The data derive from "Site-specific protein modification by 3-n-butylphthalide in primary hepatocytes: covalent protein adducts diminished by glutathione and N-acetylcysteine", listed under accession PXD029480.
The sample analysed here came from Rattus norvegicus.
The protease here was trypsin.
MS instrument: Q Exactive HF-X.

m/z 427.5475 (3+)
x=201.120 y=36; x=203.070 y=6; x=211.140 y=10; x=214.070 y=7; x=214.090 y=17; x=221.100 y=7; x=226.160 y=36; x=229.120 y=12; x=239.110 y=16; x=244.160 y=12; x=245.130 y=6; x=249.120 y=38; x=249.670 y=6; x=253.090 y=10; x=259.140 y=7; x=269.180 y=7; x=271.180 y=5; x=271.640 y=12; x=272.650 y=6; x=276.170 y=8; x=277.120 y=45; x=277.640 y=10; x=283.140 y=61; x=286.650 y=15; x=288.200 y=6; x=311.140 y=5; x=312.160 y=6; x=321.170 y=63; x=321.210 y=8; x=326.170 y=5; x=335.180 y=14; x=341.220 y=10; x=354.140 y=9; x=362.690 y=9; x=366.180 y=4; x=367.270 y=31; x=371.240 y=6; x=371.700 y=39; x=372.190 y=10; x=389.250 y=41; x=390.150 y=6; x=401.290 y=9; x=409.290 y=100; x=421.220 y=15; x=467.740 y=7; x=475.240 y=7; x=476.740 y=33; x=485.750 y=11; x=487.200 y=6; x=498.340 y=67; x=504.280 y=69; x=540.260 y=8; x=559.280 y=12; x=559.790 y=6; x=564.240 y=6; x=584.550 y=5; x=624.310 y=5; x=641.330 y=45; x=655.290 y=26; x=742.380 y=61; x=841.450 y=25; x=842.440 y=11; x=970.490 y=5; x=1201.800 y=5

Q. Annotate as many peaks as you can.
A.
  276.170 y2 +TR
  389.250 y3 +I
  504.280 y4 +D
  641.330 y5 +H
  321.170 y5(2+)
  742.380 y6 +T
  371.700 y6(2+)
  841.450 y7 +V
  970.490 y8 +E
  485.750 y8(2+)
  559.280 y9(2+) +F
  311.140 b2 +YF
  259.140 y2-NH3
  371.240 y3-H2O
  624.310 y5-NH3
  362.690 y6-H2O(2+)
  476.740 y8-H2O(2+)
  283.140 a2
  229.120 internal EV
  253.090 internal HD
  277.120 internal FE
  354.140 internal THD

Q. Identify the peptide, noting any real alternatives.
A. YFEVTHDITR
Estimated confidence: confident
Runners-up: n/a

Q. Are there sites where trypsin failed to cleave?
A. No, none.